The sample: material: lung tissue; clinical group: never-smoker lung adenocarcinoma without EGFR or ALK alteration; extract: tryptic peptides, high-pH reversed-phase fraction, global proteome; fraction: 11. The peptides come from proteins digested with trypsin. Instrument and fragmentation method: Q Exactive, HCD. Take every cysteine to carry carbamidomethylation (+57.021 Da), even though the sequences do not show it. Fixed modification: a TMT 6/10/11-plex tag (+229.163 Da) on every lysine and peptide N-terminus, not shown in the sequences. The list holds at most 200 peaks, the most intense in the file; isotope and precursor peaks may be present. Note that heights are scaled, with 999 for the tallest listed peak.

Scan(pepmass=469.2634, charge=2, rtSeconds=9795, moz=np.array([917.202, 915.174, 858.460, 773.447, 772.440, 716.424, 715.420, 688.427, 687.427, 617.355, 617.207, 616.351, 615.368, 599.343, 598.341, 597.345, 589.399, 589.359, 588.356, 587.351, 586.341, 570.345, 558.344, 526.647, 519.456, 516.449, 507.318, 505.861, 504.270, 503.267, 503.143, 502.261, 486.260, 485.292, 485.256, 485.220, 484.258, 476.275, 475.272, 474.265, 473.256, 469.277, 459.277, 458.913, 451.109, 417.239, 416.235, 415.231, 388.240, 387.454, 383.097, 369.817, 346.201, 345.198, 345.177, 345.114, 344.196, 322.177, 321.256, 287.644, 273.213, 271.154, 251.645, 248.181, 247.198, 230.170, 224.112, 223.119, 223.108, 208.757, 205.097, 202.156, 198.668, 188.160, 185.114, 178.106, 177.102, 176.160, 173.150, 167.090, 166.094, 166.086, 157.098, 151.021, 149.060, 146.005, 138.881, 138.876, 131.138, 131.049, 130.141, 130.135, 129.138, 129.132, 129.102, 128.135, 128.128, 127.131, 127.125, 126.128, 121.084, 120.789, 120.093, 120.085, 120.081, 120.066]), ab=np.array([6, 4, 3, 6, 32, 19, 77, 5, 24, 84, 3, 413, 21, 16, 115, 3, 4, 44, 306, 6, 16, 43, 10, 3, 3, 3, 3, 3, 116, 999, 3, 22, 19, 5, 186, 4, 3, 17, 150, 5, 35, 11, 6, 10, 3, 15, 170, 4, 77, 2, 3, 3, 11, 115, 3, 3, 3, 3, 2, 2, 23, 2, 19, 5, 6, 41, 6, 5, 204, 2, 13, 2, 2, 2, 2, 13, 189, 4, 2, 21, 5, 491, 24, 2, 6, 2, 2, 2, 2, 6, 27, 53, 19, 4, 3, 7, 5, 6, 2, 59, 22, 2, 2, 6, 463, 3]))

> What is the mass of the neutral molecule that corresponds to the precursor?
Neutral mass = 2 × (m/z − 1.00728) = 936.512 Da.

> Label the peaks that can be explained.
166.086 y1; 223.108 y2; 322.177 y3; 345.198 b1; 416.235 b2; 503.267 b3; 616.351 b4; 715.420 b5; 772.440 b6; 205.097 y2-H2O; 485.256 b3-H2O; 598.341 b4-H2O; 388.240 a2; 475.272 a3; 588.356 a4; 687.427 a5; 129.102 int. VG-CO; 157.098 int. VG; 120.081 F immonium; 230.170 whole tag; 126.128 tag reporter; 127.125 tag reporter; 127.131 tag reporter; 128.128 tag reporter; 128.135 tag reporter; 129.132 tag reporter; 129.138 tag reporter; 130.135 tag reporter; 130.141 tag reporter; 131.138 tag reporter; 167.090 y1 13C; 224.112 y2 13C; 346.201 b1 13C; 417.239 b2 13C; 476.275 a3 13C; 486.260 b3-H2O 13C; 504.270 b3 13C; 589.359 a4 13C; 599.343 b4-H2O 13C; 617.355 b4 13C; 688.427 a5 13C; 716.424 b5 13C; 773.447 b6 13C

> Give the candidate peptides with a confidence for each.
1) DASIVGF (very high, 99%)

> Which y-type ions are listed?
y1, y2 and y3.